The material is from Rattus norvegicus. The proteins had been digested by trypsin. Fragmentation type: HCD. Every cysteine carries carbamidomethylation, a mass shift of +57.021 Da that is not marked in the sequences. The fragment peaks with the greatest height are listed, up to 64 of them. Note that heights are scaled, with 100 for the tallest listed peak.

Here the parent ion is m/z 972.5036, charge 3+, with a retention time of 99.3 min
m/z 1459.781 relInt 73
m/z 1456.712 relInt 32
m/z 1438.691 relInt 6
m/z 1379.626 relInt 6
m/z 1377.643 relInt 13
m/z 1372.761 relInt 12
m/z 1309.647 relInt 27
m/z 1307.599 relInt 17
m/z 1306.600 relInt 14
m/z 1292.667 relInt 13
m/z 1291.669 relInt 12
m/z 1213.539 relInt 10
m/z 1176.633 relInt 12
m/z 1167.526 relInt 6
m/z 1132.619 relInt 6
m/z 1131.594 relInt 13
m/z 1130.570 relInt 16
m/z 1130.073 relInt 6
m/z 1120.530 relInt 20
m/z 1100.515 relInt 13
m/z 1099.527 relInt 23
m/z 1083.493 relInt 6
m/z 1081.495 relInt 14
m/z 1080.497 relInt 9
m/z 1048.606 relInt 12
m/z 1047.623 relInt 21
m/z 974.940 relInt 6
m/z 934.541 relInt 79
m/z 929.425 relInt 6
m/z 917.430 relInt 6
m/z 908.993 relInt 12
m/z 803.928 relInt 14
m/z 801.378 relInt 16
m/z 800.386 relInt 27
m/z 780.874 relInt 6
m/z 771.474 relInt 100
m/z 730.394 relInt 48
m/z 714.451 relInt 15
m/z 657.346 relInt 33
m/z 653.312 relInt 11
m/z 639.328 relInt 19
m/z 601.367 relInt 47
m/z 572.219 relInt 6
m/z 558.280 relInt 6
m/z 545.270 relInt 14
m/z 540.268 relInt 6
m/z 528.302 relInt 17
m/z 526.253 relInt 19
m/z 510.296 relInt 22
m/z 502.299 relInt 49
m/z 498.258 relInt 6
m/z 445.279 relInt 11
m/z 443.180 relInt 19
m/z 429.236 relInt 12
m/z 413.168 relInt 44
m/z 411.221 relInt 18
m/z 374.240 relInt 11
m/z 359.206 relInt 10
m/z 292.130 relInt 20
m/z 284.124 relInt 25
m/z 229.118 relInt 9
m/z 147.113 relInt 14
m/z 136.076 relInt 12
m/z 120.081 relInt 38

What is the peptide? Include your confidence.
LDVTVEPSEEPLFPADELYGIVGANLK
Estimated confidence: confident, 99%

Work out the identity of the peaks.
ion	m/z
imm F	120.081
imm Y	136.076
y1	147.113
b2	229.118
PAD internal	284.124
y3	374.240
b4-H2O	411.221
PADE internal	413.168
b4	429.236
EPSE internal	443.180
y4	445.279
y5	502.299
b5-H2O	510.296
PADEL internal	526.253
b5	528.302
y6	601.367
b6-H2O	639.328
PSEEPL internal	653.312
b6	657.346
y7	714.451
y14++	730.394
y8	771.474
y15++	803.928
y17++	908.993
y9	934.541
y10	1047.623
b10-H2O	1081.495
b10	1099.527
y21++	1130.073
y21++ isotope	1130.570
b12	1309.647
b13	1456.712
y14	1459.781

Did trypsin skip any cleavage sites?
No site was missed.

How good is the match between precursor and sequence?
Referenced to the computed m/z of 972.5023, the error is +1.3 ppm.

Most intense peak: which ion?
The ion observed at m/z 771.474 is y8. It represents the last 8 residues (GIVGANLK), charge 1+.

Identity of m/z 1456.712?
The peak at m/z 1456.712 is assigned to b13, which represents the first 13 residues (LDVTVEPSEEPLF), charge 1+.